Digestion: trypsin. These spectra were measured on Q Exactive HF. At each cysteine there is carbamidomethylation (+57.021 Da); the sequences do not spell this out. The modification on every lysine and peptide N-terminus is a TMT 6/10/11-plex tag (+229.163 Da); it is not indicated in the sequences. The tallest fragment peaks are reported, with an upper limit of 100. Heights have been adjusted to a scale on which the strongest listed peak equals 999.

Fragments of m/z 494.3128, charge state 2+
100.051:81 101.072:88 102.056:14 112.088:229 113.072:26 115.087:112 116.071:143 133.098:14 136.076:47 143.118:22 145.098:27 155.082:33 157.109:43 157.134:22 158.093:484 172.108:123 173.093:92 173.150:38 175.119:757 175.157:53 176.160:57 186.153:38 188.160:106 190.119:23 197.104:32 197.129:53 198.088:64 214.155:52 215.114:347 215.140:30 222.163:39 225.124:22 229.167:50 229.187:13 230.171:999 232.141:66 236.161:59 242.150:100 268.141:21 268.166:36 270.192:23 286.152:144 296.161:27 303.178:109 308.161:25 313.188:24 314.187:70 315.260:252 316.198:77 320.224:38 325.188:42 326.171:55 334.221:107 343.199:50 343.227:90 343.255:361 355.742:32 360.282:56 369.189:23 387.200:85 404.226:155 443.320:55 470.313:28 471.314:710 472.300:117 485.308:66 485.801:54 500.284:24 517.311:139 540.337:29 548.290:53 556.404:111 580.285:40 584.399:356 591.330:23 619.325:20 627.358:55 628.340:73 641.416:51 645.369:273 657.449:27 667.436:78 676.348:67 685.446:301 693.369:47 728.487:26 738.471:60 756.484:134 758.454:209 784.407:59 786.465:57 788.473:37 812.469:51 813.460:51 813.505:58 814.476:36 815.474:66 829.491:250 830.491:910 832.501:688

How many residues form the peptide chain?
7 residues.

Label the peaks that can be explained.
[(230.171, "intact tag"), (175.119, "y1+"), (471.314, "b2+"), (158.093, "y1-NH3+"), (343.255, "b1+"), (584.399, "b3+"), (215.114, "y2-NH3+"), (685.446, "b4+"), (645.369, "y6+"), (315.260, "a1+"), (112.088, "imm R-NH3"), (404.226, "y4+"), (286.152, "y3-NH3+"), (517.311, "y5+"), (756.484, "b5+"), (556.404, "a3+"), (303.178, "y3+"), (242.150, "internal-QI"), (173.093, "internal-TA"), (101.072, "imm Q"), (387.200, "y4-NH3+"), (667.436, "b4-H2O+"), (628.340, "y6-NH3+"), (485.308, "precursor-H2O++"), (232.141, "y2+"), (738.471, "b5-H2O+"), (813.505, "b6+"), (443.320, "a2+"), (627.358, "y6-H2O+"), (485.801, "precursor-NH3++"), (197.129, "internal-IT-H2O"), (214.155, "internal-QI-CO"), (343.199, "internal-QIT"), (157.109, "y1-H2O+"), (325.188, "internal-QIT-H2O"), (155.082, "internal-TA-H2O"), (215.140, "internal-IT"), (657.449, "a4+"), (145.098, "internal-TA-CO"), (728.487, "a5+"), (500.284, "y5-NH3+")]

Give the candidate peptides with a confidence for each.
LQITAGR
Estimated confidence: very high

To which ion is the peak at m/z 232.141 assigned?
The identity of the m/z 232.141 peak is y2+: the last 2 residues (GR), charge 1+.